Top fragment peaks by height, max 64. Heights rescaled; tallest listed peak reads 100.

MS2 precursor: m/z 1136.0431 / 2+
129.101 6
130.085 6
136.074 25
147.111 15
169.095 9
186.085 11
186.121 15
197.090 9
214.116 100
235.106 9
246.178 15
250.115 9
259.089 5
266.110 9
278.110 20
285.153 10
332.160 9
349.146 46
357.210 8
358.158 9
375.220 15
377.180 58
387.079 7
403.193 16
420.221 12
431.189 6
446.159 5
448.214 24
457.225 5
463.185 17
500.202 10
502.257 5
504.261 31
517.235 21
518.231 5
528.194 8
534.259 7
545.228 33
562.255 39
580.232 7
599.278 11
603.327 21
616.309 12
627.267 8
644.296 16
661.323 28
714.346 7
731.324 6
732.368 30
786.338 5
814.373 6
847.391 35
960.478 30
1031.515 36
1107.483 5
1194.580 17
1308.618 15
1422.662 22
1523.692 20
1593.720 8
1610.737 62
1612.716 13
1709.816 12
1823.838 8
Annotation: 129.10 [y1-H2O]; 130.09 [y1-NH3]; 136.07 [imm(Y)]; 147.11 [y1]; 186.09 [int AN]; 186.12 [a2]; 197.09 [b2-NH3]; 214.12 [b2]; 235.11 [int YA]; 246.18 [y2]; 250.12 [int NY-CO]; 259.09 [int EE]; 278.11 [int NY]; 285.15 [int ANV]; 349.15 [int NYA]; 357.21 [y3-H2O]; 358.16 [int LDE]; 375.22 [y3]; 377.18 [b3]; 420.22 [a4]; 431.19 [b4-NH3]; 448.21 [b4]; 457.23 [int LDEV]; 463.19 [int NYAN]; 504.26 [y4]; 534.26 [a5]; 545.23 [b5-NH3]; 562.26 [b5]; 603.33 [y5]; 644.30 [b6-NH3]; 661.32 [b6]; 731.32 [b7-NH3]; 732.37 [y6]; 847.39 [y7]; 960.48 [y8]; 1031.52 [y9]; 1194.58 [y10]; 1308.62 [y11]; 1422.66 [y12]; 1523.69 [y13]; 1593.72 [y14-NH3]; 1610.74 [y14]; 1709.82 [y15]; 1823.84 [y16]
Top candidate: VNYANVSTNNYALDEVEEVK - 0.99
Formula: C98H151N25O37
Calculated mass: 2270.0703 Da
Explained intensity: 84%
Bond coverage: 18 of 19
Neutral mass: 2270.072 Da
Residues whose order the peaks leave open: V1-N2

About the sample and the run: The sample: organism: Nicotiana benthamiana. The enzyme used for digestion was trypsin. Fragmentation was carried out by HCD, with Orbitrap Exploris 480 as the instrument.